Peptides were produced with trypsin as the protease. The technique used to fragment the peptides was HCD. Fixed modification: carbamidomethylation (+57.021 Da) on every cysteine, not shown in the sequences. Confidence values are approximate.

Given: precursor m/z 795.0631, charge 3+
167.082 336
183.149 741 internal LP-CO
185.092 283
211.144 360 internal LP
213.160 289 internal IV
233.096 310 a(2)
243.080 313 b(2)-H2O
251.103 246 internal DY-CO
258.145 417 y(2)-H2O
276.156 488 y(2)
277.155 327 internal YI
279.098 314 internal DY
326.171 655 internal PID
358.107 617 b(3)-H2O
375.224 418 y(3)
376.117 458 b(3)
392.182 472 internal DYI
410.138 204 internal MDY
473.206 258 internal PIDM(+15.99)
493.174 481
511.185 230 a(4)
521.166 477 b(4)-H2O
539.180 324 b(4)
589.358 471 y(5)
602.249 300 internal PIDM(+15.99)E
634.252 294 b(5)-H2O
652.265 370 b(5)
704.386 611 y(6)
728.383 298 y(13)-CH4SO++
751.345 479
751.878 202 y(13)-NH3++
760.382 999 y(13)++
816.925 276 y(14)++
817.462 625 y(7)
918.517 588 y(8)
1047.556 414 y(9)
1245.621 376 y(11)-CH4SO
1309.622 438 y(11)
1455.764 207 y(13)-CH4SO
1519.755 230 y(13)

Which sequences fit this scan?
EMDYIVLPIDM(+15.99)ETIDTLVEK
P(correct): 99%
Next best: -

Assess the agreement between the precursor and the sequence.
Expected m/z 795.0601; deviation +3.7 ppm.

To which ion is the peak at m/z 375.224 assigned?
m/z 375.224 is y(3): the last 3 residues (VEK), charge 1+.